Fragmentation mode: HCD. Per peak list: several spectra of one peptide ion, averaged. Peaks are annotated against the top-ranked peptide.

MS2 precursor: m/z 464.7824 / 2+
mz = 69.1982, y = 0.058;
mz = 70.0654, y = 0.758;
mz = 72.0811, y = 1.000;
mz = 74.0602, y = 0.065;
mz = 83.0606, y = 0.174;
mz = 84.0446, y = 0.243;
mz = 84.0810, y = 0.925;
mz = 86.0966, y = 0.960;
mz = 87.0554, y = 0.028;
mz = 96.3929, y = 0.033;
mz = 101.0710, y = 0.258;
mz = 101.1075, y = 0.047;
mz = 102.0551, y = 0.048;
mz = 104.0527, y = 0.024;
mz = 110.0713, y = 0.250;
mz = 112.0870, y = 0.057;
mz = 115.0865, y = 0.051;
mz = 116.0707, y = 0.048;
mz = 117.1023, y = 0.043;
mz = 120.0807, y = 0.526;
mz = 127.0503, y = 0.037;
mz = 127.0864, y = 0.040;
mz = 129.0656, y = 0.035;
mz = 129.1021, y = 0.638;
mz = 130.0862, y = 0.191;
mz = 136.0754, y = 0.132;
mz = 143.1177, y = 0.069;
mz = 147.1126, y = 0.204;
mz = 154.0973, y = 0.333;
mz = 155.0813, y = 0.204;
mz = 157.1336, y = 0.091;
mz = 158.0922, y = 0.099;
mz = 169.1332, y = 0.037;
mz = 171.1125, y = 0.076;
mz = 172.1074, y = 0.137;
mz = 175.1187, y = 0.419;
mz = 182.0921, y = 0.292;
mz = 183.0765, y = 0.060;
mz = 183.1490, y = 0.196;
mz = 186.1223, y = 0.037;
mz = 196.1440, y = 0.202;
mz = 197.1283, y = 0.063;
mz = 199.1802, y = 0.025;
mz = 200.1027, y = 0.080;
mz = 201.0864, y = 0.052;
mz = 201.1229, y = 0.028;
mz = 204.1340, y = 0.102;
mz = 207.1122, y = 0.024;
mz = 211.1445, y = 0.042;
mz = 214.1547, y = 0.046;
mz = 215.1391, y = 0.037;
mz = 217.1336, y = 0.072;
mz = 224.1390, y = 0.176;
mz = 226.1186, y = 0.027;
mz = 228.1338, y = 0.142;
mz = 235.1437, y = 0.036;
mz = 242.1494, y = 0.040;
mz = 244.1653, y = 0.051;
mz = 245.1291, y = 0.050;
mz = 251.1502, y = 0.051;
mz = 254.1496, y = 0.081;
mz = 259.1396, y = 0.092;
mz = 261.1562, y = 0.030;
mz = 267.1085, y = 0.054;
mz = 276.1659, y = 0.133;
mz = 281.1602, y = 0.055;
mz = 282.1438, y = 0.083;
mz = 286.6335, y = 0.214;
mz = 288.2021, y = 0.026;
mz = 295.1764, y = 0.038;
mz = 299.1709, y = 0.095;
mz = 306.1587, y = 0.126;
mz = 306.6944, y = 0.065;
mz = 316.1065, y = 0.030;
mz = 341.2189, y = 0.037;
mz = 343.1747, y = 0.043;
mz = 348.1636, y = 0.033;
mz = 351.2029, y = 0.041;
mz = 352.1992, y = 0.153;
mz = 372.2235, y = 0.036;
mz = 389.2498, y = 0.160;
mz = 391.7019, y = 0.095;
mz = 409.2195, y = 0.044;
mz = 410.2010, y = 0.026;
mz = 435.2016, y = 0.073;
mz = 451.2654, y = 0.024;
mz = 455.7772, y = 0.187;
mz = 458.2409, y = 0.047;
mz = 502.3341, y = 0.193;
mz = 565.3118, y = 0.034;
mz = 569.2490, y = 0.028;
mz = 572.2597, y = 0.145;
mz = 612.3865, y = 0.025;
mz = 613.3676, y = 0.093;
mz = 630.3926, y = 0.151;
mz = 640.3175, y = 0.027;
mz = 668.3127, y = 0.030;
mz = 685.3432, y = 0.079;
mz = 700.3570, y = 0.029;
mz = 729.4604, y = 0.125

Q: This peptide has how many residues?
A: 8 residues in total.

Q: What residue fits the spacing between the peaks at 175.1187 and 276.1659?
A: The gap equals 101.0472 and corresponds to threonine (T), which has a residue mass of 101.0477.

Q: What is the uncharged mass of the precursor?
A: 927.550 Da, from (m/z − 1.00728) × 2.

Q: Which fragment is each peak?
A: 72.0811 -> Imm-V | 74.0602 -> Imm-T | 84.0446 -> Imm-Q-NH3 | 86.0966 -> Imm-L/I | 101.0710 -> a1 | 112.0870 -> Imm-R-NH3 | 158.0922 -> y1-NH3 | 172.1074 -> a2 | 175.1187 -> y1 | 182.0921 -> b2-H2O | 183.0765 -> b2-NH3 | 200.1027 -> b2 | 259.1396 -> y2-NH3 | 276.1659 -> y2 | 281.1602 -> b3-H2O | 282.1438 -> b3-NH3 | 299.1709 -> b3 | 306.6944 -> y5-H2O++ | 341.2189 -> int. VQL | 372.2235 -> y3-NH3 | 389.2498 -> y3 | 409.2195 -> b4-H2O | 410.2010 -> b4-NH3 | 455.7772 -> precursor-H2O++ | 502.3341 -> y4 | 612.3865 -> y5-H2O | 613.3676 -> y5-NH3 | 630.3926 -> y5 | 729.4604 -> y6

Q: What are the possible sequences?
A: QAVQLLTR (0.99)

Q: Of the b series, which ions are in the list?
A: b2 and b3.

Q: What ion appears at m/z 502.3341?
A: Peak at m/z 502.3341, assigned y4: the last 4 residues (LLTR), charge 1+.

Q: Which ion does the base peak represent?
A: Peak at m/z 72.0811, assigned Imm-V: the immonium ion of valine.